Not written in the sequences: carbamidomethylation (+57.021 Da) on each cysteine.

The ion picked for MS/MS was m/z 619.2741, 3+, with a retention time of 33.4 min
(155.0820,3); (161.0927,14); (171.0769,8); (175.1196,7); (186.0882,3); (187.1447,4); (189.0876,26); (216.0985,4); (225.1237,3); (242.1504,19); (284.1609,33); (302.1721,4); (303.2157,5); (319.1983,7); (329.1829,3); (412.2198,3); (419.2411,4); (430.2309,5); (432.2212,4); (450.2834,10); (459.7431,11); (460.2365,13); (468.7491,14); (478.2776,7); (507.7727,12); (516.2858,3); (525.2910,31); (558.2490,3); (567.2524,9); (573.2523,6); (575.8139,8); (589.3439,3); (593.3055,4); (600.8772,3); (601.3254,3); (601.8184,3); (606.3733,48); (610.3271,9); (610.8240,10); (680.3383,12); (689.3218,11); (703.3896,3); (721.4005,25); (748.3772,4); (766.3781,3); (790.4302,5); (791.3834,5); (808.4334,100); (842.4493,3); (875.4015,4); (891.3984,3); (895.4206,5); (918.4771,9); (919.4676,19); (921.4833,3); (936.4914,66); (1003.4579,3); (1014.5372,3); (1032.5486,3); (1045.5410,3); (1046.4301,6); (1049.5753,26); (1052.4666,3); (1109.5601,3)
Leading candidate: EACEDDLKETCGTSLK
Reliability: 60%
Peak annotations:
ion	m/z
y8	895.42
y7-18	748.38
y7	766.38

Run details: This sample is of Chlamydomonas reinhardtii origin. Protease for the digest: trypsin. Which instrument? Orbitrap Exploris 480.